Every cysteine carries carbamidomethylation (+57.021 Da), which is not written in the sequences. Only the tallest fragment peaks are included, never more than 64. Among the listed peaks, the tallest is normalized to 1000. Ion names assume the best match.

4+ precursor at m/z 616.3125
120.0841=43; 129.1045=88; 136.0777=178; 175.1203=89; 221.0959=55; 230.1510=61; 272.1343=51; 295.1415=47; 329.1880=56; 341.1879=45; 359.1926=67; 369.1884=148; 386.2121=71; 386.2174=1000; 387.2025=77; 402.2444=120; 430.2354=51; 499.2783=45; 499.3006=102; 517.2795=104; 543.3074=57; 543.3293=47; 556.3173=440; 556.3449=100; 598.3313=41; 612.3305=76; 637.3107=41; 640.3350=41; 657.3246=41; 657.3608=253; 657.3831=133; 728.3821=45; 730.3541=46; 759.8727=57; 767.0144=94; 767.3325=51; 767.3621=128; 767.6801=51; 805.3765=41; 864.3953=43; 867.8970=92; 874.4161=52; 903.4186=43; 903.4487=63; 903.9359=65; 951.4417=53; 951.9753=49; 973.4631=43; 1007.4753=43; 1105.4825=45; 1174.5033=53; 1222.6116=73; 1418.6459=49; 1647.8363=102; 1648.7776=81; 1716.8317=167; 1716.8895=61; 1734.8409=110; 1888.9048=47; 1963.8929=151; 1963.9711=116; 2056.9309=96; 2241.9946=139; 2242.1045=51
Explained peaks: 556.3173 -> y5+, 657.3608 -> b7+, 1716.8317 -> b17-H2O+, 369.1884 -> y3-NH3+, 1963.9711 -> b20+, 1734.8409 -> b17+, 499.3006 -> y4+, 175.1203 -> y1+, 386.2121 -> y3+, 359.1926 -> b3+, 903.4487 -> b18++, 230.1510 -> b2+, 543.3074 -> b5+, 759.8727 -> b15++, 329.1880 -> b7++, 951.4417 -> y19-H2O++, 430.2354 -> b4+, 272.1343 -> y2-NH3+, 1888.9048 -> b19-H2O+, 341.1879 -> b3-H2O+, 728.3821 -> b8+, 973.4631 -> b20-H2O++, 640.3350 -> b7-NH3+
Candidates, best first:
1. TKEALGGADSGLRDFESATGIPNR: firm
Mods: none
Calculated monoisotopic mass: 2461.2197 Da
Explained intensity: 36%
Protein: Hemocyanin (A0A088MK65)
Measured neutral mass: 2461.221 Da
Residues whose order the peaks leave open: T1-K2, D9-F15, E16-S17, P22-N23

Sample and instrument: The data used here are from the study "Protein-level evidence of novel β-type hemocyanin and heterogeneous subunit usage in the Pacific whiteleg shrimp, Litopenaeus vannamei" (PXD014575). organism=Penaeus vannamei. Conditions of this sample: material: hemolymph. Digestion enzyme: trypsin. These spectra were measured on TripleTOF 5600.